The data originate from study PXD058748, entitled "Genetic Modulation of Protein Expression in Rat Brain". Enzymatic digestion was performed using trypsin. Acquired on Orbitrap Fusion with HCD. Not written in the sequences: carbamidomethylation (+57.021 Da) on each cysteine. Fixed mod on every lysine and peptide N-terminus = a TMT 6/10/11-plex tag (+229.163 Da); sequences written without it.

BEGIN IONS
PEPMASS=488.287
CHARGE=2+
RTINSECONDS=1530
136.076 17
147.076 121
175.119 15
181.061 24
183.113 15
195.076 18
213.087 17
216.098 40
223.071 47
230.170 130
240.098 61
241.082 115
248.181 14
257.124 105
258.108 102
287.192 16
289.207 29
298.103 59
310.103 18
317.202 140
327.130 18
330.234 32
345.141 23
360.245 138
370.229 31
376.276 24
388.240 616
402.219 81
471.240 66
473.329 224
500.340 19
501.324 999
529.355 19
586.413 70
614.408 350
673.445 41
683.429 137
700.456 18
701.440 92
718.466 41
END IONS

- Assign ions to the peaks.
    147.076 y1
  216.098 int(SQ)
  230.170 intact tag
  257.124 y2-H2O
  258.108 y2-NH3
  289.207 a1
  317.202 b1
  345.141 y3-NH3
  360.245 a2
  370.229 b2-H2O
  388.240 b2
  473.329 a3
  501.324 b3
  586.413 a4
  614.408 b4
  673.445 a5
  683.429 b5-H2O
  701.440 b5

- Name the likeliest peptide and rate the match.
  SALLSQQ
Probability correct: 0.99

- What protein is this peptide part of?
  Cyclin-A2 (Ccna2, A0A0G2JVY9), residues 10 to 16; number of other genes with the same peptide: 1.